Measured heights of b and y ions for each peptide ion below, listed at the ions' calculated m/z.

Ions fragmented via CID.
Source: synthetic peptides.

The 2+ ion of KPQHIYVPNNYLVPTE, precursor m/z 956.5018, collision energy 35
346.161 23 y3
445.229 4 y4
604.357 5 b5
677.849 3 b11^2+
721.377 2 y6
734.391 16 b12^2+
767.420 4 b6
783.925 100 b13^2+
832.451 4 b14^2+
866.488 26 b7
882.975 31 b15^2+
892.454 7 y15^2+
1046.515 17 y9
1145.584 3 y10
1191.627 2 b10
1308.647 6 y11
1354.690 3 b11
1421.731 3 y12
1467.774 7 b12
1566.843 64 b13

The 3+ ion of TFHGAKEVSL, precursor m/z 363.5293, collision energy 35
132.102 10 y1
219.134 4 y2
352.203 10 y7^2+
386.182 2 b3
420.732 3 y8^2+
435.727 9 b8^2+
447.245 1 y4
479.243 100 b9^2+
494.267 9 y9^2+
514.241 1 b5

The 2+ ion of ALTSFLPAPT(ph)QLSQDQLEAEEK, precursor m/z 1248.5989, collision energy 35
405.198 5 y3
476.235 15 y4
520.277 10 b5
605.278 16 y5
633.361 20 b6
645.315 1 y11^2+
718.362 8 y6
730.413 3 b7
799.851 14 y13^2+
801.451 13 b8
846.420 13 y7
848.377 12 y14^2+
883.896 58 y15^2+
898.503 4 b9
932.422 40 y16^2+
961.447 19 y8
988.964 46 y17^2+
1062.498 6 y18^2+
1089.506 10 y9
1106.015 4 y19^2+
1156.538 2 y20^2+
1176.538 50 y10
1207.576 4 b11
1213.080 4 y21^2+
1289.622 20 y11
1320.660 5 b12
1407.692 1 b13
1417.681 9 y12
1535.750 2 b14
1598.695 32 y13
1650.777 4 b15
1695.747 47 y14
1766.784 48 y15
1778.836 2 b16
1863.837 100 y16
1891.920 3 b17
1976.921 7 y17

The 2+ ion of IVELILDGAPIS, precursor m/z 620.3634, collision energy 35
316.187 18 y3
342.202 2 b3
387.224 2 y4
444.245 6 y5
455.286 7 b4
559.272 35 y6
568.370 100 b5
672.356 50 y7
681.455 38 b6
785.440 4 y8
796.482 11 b7
853.503 2 b8
898.524 3 y9
924.540 31 b9
1021.593 4 b10
1134.677 6 b11

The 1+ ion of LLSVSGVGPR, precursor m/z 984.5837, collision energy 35
314.207 4 b3
329.193 33 y3
413.276 13 b4
428.262 37 y4
485.283 89 y5
500.308 6 b5
557.329 41 b6
572.315 69 y6
656.398 43 b7
671.383 80 y7
713.419 20 b8
758.416 100 y8
810.472 37 b9
871.500 46 y9

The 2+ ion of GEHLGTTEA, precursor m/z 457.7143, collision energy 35
187.071 6 b2
219.098 7 y2
320.145 9 y3
324.130 5 b3
348.669 4 b7^2+
364.682 6 y7^2+
413.190 100 b8^2+
421.193 4 y4
429.204 4 y8^2+
437.214 10 b4
478.214 3 y5
494.236 4 b5
591.298 6 y6
595.283 14 b6
696.331 30 b7
728.357 5 y7
825.374 19 b8

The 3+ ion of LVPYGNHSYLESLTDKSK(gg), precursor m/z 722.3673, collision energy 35
476.283 2 y3
572.793 2 b10^2+
591.310 7 y4
649.335 2 y10^2+
680.830 5 b12^2+
692.357 21 y5
737.372 2 b13^2+
787.896 4 b14^2+
805.441 4 y6
818.402 2 y13^2+
845.410 2 b15^2+
846.913 4 y14^2+
892.473 4 y7
909.457 2 b16^2+
952.973 5 b17^2+
976.971 100 y16^2+

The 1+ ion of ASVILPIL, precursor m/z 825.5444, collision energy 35
245.186 1 y2
258.145 2 b3
342.239 72 y3
371.229 21 b4
455.323 25 y4
484.313 100 b5
568.407 10 y5
581.366 14 b6
667.475 2 y6
694.450 44 b7

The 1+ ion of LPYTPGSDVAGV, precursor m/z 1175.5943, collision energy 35
475.255 3 b4
604.294 1 y7
629.329 3 b6
701.346 100 y8
716.361 4 b7
802.394 36 y9
831.388 23 b8
930.457 17 b9
965.457 9 y10
1001.494 31 b10
1058.515 5 b11
1062.510 10 y11

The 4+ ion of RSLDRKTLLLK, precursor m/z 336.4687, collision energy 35
122.574 1 b2^2+
130.602 6 y2^2+
147.113 9 y1
187.144 7 y3^2+
236.629 3 b4^2+
244.140 8 b2
260.197 17 y2
286.503 4 b7^3+
291.208 62 y7^3+
294.210 4 y5^2+
314.680 42 b5^2+
324.198 12 b8^3+
357.224 2 b3
361.893 9 b9^3+
373.281 31 y3
378.727 100 b6^2+
399.587 7 b10^3+
429.251 6 b7^2+
436.308 3 y7^2+
472.251 30 b4
485.793 7 b8^2+
486.365 20 y4
493.821 4 y8^2+
542.335 8 b9^2+
587.413 1 y5

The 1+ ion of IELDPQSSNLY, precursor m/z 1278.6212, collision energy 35
471.245 2 b4
496.240 2 y4
583.272 2 y5
696.356 11 b6
783.388 8 b7
808.384 61 y7
870.420 18 b8
923.411 8 y8
984.463 26 b9
1036.495 8 y9
1097.547 100 b10

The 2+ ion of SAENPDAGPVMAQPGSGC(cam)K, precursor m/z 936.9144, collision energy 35
307.143 1 y2
364.165 3 y3
402.162 5 b4
451.197 2 y4
508.218 2 y5
605.271 100 y6
614.242 5 b6
685.279 14 b7
733.330 13 y7
736.337 57 y15^2+
742.300 11 b8
793.359 22 y16^2+
804.367 23 y8
857.880 5 y17^2+
893.398 1 y18^2+
1034.476 2 y10
1069.462 11 b11
1131.529 34 y11
1140.499 14 b12
1188.550 54 y12
1259.587 16 y13
1268.558 54 b13
1374.614 3 y14
1422.632 1 b15
1471.667 24 y15
1509.664 2 b16
1726.716 2 b18

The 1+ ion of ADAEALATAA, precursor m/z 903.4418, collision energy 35
446.261 3 y5
571.272 7 b6
642.309 26 b7
646.341 4 y7
717.378 8 y8
743.357 32 b8
814.394 100 b9
832.405 5 y9

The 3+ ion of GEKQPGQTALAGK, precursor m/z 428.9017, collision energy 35
187.071 14 b2
275.171 2 y3
280.674 4 y6^2+
299.153 4 b6^2+
315.166 2 b3
344.703 1 y7^2+
363.182 13 b7^2+
388.255 8 y4
413.706 7 b8^2+
421.740 7 y9^2+
443.225 5 b4
449.225 5 b9^2+
459.293 11 y5
485.769 2 y10^2+
505.767 2 b10^2+
541.285 30 b11^2+
549.817 100 y11^2+
560.340 23 y6
597.299 8 b6
688.399 7 y7
725.358 2 b7